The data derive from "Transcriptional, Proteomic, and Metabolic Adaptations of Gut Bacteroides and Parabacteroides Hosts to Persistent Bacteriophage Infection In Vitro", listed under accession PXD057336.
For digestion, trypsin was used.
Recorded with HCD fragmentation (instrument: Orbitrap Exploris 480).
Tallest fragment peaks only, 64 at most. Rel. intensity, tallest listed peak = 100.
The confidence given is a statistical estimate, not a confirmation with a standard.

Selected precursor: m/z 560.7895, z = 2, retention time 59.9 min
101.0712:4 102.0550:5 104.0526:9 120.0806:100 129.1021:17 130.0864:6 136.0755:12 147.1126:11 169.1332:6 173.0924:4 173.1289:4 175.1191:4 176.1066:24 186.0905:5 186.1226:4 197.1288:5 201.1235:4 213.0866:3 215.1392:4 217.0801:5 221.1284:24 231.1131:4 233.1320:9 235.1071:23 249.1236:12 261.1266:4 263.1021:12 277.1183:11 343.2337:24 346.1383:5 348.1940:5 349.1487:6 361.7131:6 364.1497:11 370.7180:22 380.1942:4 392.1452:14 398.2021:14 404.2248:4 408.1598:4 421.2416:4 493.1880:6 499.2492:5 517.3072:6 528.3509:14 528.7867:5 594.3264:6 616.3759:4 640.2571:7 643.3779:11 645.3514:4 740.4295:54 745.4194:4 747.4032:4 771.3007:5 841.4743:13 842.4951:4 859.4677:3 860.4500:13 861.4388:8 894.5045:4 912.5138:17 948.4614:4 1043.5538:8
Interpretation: M[+15.9949]LDEVLAASR, fairly confident
Molecular formula: C46H81N13O17S; Calculated mass: 1119.5594 Da; Precursor mass error: +4.5 ppm; Bonds covered: 6 of 9; Protein match: ATP synthase subunit b (atpF, A0A139LI99); Observed mass: 1119.564 Da; Residues the ladder does not order: M1-L2, A7-S9
Fragment ions: 102.06 -> immonium E | 104.05 -> immonium M | 175.12 -> y1 | 197.13 -> b2-CH4SO | 233.13 -> a2 | 261.13 -> b2 | 404.22 -> y4 | 517.31 -> y5 | 528.79 -> p-CH4SO++ | 616.38 -> y6 | 745.42 -> y7 | 860.45 -> y8
Likely co-fragmented peptide: FTDFEMATPDGKPVK (3+, m/z 561.61): 147.11 -> y1 | 249.12 -> b2 | 343.23 -> y3 | 364.15 -> b3 | 528.35 -> y5 | 640.26 -> b5 | 643.38 -> y6 | 740.43 -> y7 | 771.30 -> b6 | 841.47 -> y8 | 912.51 -> y9 | 1043.55 -> y10